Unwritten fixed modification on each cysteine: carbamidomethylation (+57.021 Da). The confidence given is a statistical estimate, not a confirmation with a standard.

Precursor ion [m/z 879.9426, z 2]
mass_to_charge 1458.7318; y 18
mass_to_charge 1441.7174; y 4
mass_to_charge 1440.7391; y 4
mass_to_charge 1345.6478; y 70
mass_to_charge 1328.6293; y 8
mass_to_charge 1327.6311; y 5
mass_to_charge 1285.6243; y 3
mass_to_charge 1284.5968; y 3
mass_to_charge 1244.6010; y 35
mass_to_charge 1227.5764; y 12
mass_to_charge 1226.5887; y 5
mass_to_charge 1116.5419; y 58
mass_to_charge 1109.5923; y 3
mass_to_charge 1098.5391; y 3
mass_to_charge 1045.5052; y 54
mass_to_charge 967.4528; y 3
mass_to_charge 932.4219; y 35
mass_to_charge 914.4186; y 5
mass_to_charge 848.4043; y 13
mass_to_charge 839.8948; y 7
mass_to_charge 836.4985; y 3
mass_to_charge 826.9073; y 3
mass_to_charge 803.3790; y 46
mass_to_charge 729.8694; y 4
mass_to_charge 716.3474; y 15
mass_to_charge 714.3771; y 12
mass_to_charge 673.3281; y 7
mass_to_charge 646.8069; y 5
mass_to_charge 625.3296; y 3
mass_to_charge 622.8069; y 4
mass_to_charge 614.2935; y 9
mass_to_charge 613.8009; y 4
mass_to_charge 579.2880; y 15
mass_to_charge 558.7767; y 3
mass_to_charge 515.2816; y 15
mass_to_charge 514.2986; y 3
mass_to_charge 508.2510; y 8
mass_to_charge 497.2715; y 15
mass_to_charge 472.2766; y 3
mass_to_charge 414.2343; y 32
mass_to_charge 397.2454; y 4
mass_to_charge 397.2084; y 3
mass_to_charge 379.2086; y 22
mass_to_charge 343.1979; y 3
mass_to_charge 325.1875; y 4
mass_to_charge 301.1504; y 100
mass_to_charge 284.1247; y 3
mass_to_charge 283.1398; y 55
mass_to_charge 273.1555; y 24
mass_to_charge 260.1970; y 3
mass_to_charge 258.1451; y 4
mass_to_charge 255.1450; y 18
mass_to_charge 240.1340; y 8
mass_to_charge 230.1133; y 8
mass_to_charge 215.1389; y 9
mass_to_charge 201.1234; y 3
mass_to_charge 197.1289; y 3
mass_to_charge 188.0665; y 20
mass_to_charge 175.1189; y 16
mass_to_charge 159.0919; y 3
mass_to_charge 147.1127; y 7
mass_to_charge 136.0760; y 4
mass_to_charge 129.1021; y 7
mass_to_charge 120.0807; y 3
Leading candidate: (carb)-GSLLTQALESHAEGFR
Confidence: 99%
Alternatives: none in contention
Mods: carbamylation on the N-terminus
Formula: C75H119N23O26
Theoretical neutral mass: 1757.8697 Da
Mass error: +0.6 ppm
Intensity explained: 87%
Bonds covered: 13 of 15
Species: Homo sapiens
Measured neutral mass: 1757.871 Da
Residues the ladder does not order: G1-S2, G14-F15
Peak annotations: 301.1504 -> b3, 1345.6478 -> y12, 1116.5419 -> y10, 283.1398 -> b3-18, 1045.5052 -> y9, 803.3790 -> y7, 932.4219 -> y8, 1244.6010 -> y11, 414.2343 -> b4, 273.1555 -> a3, 379.2086 -> y3, 188.0665 -> b2, 1458.7318 -> y13, 175.1189 -> y1, 497.2715 -> b5-18, 579.2880 -> y5, 515.2816 -> b5, 716.3474 -> y6, 1227.5764 -> y11-17, 714.3771 -> b7, 614.2935 -> y11-17^2, 215.1389 -> int LT, 508.2510 -> y4, 1328.6293 -> y12-17, 230.1133 -> int TQ, 673.3281 -> y12^2, 1327.6311 -> y12-18, 1226.5887 -> y11-18, 914.4186 -> y8-18, 1441.7174 -> y13-17, 325.1875 -> int LTQ-18, 729.8694 -> y13^2, 613.8009 -> y11-18^2, 622.8069 -> y11^2, 120.0807 -> immonium F, 625.3296 -> b6-18, 201.1234 -> int SL, 1098.5391 -> y10-18, 343.1979 -> int LTQ, 558.7767 -> y10^2, 197.1289 -> int LT-18

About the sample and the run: The sample is from Homo sapiens. Sample conditions: clinical group: histologically normal; time: adult; material: CD4+ T cells; extract: basic reversed-phase peptide fractionation; method: basic reversed-phase fractionation, LTQ Orbitrap Elite; fraction: 20. The spectra were recorded with HCD fragmentation.